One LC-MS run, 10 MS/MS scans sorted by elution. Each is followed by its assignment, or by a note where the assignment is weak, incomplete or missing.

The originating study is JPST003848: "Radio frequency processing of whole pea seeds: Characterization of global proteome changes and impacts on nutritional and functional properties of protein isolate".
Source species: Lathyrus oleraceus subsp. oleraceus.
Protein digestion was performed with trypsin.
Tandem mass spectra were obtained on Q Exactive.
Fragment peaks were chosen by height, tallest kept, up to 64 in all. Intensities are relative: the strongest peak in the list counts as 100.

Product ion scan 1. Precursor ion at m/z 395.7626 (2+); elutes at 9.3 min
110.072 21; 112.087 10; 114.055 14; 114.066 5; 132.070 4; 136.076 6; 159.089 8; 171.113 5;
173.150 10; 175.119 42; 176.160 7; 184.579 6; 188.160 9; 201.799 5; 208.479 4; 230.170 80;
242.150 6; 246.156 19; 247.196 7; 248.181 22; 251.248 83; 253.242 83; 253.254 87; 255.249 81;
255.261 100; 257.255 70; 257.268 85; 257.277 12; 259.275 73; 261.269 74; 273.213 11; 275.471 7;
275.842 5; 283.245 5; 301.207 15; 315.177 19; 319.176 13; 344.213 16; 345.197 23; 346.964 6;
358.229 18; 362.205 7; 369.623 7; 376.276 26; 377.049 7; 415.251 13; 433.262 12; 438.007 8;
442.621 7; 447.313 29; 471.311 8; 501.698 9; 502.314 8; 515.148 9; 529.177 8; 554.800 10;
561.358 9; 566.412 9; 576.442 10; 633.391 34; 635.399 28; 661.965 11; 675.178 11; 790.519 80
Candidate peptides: unidentified

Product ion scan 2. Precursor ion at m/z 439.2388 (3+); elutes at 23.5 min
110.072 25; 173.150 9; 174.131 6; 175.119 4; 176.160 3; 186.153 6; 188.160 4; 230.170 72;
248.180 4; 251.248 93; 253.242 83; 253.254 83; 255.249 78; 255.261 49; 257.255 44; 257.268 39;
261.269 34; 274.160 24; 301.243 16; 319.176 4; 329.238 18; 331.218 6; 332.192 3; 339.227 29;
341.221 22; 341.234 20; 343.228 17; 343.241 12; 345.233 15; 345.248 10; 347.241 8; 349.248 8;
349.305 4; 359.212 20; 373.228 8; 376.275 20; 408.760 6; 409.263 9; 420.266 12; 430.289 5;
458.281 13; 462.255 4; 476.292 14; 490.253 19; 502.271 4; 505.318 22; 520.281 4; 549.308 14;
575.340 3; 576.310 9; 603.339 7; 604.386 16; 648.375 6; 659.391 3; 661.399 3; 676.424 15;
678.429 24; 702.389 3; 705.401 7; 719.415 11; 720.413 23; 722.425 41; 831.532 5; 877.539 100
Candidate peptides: no confident match

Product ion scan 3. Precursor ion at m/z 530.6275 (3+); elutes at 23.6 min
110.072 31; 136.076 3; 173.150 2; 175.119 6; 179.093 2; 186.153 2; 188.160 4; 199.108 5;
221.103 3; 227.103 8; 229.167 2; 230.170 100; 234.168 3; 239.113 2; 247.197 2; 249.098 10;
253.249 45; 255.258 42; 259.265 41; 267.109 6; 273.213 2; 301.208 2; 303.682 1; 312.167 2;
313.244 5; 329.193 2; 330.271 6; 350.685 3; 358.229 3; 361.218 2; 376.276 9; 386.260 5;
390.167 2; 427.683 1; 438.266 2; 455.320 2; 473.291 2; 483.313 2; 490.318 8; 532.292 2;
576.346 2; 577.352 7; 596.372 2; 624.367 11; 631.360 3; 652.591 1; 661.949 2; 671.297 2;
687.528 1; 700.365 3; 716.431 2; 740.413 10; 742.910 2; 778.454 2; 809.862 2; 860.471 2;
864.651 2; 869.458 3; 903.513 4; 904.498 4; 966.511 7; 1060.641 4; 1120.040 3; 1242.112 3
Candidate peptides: none found

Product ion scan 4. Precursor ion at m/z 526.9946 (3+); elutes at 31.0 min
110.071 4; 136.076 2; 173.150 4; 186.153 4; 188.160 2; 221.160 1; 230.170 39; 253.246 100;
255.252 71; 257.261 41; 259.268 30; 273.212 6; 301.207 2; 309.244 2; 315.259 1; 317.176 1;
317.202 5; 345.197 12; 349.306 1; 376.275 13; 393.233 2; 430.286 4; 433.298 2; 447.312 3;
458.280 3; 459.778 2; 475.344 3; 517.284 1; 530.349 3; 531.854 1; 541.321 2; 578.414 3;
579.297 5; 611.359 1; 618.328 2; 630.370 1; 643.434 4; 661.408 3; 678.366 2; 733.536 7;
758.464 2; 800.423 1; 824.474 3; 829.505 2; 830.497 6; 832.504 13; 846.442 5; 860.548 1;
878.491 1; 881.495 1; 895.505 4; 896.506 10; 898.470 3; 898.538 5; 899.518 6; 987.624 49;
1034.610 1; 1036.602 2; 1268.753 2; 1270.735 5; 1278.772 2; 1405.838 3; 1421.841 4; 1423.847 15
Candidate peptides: {"[TMT6plex]-ASETIDK[TMT6plex]K[TMT6plex]": "tentative"}
Peak labels:
110.071 4 ?; 136.076 2 ?; 173.150 4 ?; 186.153 4 ?; 188.160 2 ?; 221.160 1 ?; 230.170 39 intact tag; 253.246 100 ?;
255.252 71 ?; 257.261 41 ?; 259.268 30 ?; 273.212 6 a1; 301.207 2 b1; 309.244 2 ?; 315.259 1 ?; 317.176 1 ?;
317.202 5 ?; 345.197 12 ?; 349.306 1 ?; 376.275 13 y1; 393.233 2 ?; 430.286 4 ?; 433.298 2 ?; 447.312 3 ?;
458.280 3 ?; 459.778 2 ?; 475.344 3 ?; 517.284 1 b3; 530.349 3 ?; 531.854 1 y5^2+; 541.321 2 ?; 578.414 3 ?;
579.297 5 ?; 611.359 1 ?; 618.328 2 b4; 630.370 1 ?; 643.434 4 ?; 661.408 3 ?; 678.366 2 ?; 733.536 7 y2;
758.464 2 ?; 800.423 1 ?; 824.474 3 ?; 829.505 2 ?; 830.497 6 ?; 832.504 13 ?; 846.442 5 b6; 860.548 1 ?;
878.491 1 ?; 881.495 1 ?; 895.505 4 ?; 896.506 10 ?; 898.470 3 ?; 898.538 5 ?; 899.518 6 ?; 987.624 49 ?;
1034.610 1 ?; 1036.602 2 ?; 1268.753 2 ?; 1270.735 5 ?; 1278.772 2 y7; 1405.838 3 ?; 1421.841 4 ?; 1423.847 15 ?

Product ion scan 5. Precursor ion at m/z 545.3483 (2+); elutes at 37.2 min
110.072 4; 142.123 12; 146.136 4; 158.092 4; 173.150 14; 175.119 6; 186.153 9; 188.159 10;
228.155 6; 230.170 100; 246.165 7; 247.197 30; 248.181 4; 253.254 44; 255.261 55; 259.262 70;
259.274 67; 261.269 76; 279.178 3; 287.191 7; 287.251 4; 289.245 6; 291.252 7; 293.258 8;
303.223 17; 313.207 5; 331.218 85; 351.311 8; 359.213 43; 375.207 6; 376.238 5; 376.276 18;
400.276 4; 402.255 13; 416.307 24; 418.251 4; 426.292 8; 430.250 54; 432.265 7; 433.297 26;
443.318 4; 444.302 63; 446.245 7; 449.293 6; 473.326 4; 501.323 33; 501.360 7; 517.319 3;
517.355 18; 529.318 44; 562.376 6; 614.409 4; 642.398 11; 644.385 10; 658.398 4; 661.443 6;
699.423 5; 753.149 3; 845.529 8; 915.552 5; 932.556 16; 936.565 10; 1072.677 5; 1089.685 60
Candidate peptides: unknown

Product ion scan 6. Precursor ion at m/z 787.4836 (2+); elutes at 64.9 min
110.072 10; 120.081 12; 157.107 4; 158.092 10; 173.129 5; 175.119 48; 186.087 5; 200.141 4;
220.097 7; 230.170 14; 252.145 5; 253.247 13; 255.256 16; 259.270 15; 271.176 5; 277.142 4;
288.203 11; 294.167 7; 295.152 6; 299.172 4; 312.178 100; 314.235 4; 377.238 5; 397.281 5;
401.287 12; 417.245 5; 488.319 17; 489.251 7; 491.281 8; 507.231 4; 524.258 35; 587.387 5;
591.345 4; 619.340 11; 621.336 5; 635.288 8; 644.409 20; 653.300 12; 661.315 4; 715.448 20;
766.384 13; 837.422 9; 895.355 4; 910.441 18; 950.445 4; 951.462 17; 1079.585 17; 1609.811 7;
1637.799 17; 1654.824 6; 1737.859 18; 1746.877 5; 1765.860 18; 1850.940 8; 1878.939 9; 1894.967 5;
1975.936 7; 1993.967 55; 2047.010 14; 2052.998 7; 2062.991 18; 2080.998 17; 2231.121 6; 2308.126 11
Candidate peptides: unknown

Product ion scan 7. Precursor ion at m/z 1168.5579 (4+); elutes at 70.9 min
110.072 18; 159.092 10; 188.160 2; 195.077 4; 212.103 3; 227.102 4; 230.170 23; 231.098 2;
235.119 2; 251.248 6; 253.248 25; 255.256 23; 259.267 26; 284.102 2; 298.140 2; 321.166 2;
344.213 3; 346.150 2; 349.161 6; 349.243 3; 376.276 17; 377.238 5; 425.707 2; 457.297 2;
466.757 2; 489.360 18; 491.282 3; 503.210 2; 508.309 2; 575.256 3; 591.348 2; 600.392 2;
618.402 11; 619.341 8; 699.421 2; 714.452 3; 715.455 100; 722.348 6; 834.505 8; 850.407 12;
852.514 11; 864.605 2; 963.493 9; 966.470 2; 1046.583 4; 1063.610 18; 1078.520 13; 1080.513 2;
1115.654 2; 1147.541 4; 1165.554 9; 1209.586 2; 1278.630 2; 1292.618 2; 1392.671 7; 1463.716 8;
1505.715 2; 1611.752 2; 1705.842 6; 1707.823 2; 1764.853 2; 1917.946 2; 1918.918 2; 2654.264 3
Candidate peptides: {"[+229.1629]-C[+45.9877]AITDAGLSVLSDAIQLSLQVLSMSGC[+45.9877]SEISNNC[+45.9877]M[+15.9949]PFLK[+229.1629]": "doubtful", "[+229.1629]-C[+45.9877]AITDAGISVLSDAIQLSLQVLSMSGC[+45.9877]SEISNNC[+45.9877]M[+15.9949]PFLK[+229.1629]": "doubtful"}
The sequence fits with Ile and with Leu.
Peak labels (best match):
110.072 18 ?; 159.092 10 ?; 188.160 2 ?; 195.077 4 ?; 212.103 3 ?; 227.102 4 ?; 230.170 23 intact tag; 231.098 2 ?;
235.119 2 ?; 251.248 6 ?; 253.248 25 ?; 255.256 23 ?; 259.267 26 ?; 284.102 2 ?; 298.140 2 ?; 321.166 2 ?;
344.213 3 ?; 346.150 2 ?; 349.161 6 ?; 349.243 3 ?; 376.276 17 y1; 377.238 5 ?; 425.707 2 ?; 457.297 2 ?;
466.757 2 ?; 489.360 18 y2; 491.282 3 ?; 503.210 2 ?; 508.309 2 ?; 575.256 3 ?; 591.348 2 ?; 600.392 2 ?;
618.402 11 ?; 619.341 8 ?; 699.421 2 ?; 714.452 3 ?; 715.455 100 ?; 722.348 6 ?; 834.505 8 ?; 850.407 12 b6;
852.514 11 ?; 864.605 2 ?; 963.493 9 ?; 966.470 2 ?; 1046.583 4 ?; 1063.610 18 ?; 1078.520 13 ?; 1080.513 2 ?;
1115.654 2 ?; 1147.541 4 ?; 1165.554 9 ?; 1209.586 2 ?; 1278.630 2 ?; 1292.618 2 ?; 1392.671 7 ?; 1463.716 8 ?;
1505.715 2 ?; 1611.752 2 ?; 1705.842 6 b15; 1707.823 2 ?; 1764.853 2 ?; 1917.946 2 ?; 1918.918 2 ?; 2654.264 3 ?

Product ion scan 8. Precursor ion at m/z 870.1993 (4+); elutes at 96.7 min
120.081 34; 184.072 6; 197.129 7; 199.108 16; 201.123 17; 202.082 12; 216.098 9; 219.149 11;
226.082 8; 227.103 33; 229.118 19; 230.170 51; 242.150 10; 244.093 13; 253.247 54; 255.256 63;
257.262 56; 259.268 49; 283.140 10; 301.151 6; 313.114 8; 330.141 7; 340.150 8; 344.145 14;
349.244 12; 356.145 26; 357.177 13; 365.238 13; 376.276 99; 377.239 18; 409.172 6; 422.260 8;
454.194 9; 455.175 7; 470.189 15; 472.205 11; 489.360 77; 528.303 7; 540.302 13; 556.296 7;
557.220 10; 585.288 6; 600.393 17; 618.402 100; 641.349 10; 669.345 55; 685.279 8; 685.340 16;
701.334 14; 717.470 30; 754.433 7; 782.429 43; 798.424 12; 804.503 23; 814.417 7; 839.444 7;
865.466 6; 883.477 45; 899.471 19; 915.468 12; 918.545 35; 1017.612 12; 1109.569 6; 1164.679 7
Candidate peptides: no peptide assigned

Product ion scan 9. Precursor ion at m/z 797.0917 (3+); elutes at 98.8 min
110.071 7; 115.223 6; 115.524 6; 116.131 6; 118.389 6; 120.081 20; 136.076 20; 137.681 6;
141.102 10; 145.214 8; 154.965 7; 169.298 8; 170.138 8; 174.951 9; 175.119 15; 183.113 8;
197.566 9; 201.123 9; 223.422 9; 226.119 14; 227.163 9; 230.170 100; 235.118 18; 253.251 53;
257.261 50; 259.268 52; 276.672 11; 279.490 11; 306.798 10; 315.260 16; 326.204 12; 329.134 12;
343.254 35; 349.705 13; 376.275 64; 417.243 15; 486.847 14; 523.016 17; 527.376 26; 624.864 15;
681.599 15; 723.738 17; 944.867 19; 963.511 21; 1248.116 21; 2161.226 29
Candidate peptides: not identified

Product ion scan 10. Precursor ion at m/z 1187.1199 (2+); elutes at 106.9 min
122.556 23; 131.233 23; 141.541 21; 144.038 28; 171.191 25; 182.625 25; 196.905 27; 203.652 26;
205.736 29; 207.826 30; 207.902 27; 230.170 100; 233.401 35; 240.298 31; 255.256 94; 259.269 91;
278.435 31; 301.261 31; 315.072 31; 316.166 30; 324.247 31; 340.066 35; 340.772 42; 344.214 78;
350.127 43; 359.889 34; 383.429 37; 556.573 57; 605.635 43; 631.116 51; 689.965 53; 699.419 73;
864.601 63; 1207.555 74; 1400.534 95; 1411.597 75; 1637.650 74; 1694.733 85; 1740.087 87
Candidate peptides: not identified